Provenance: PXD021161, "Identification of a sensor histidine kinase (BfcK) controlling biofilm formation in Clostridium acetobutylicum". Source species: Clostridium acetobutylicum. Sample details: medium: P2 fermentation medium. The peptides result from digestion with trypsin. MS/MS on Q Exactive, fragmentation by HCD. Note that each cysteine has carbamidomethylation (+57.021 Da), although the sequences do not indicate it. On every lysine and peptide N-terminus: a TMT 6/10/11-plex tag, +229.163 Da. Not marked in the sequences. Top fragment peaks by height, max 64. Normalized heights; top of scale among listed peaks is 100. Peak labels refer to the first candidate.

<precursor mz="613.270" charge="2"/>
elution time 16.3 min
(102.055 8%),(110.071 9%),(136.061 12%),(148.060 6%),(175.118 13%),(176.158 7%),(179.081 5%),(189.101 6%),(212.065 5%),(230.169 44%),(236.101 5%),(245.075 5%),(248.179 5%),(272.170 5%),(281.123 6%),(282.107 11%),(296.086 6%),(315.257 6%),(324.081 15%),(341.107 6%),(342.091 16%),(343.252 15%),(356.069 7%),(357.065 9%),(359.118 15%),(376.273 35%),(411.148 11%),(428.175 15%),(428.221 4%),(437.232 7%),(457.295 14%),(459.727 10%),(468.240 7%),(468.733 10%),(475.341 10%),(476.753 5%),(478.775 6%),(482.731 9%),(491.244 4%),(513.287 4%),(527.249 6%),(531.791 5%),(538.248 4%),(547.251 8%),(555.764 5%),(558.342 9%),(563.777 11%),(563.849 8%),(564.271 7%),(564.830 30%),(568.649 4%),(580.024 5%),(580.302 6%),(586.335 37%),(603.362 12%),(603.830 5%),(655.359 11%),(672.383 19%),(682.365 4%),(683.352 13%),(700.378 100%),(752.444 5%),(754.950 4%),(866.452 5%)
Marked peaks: y1+ +E = 148.060; b1+ +I = 343.252; b2+ +N = 457.295; b3+ +E = 586.335; b4+ +N = 700.378; y2-NH3+ = 245.075; y4-H3PO4+ = 428.175; b4-H2O+ = 682.365; b4-NH3+ = 683.352; b6-H3PO4+ = 866.452; a1+ = 315.257; a3+ = 558.342; a4+ = 672.383; Imm-E = 102.055; whole tag = 230.169
Likeliest peptide: INENPS(ph)NE
Posterior probability: 99%
Elemental formula: C44[13C]4H78N12[15N]O22P | Monoisotopic mass: 1224.5227 Da | Protein match: Ketol-acid reductoisomerase (NADP(+)) (ilvC, Q97MV0) | Position in protein: 330-337 | Organism: Clostridium acetobutylicum | Precursor neutral mass: 1224.525 Da | Termini: one end was not made by the enzyme | Order not fixed by the main ion series: P5-N7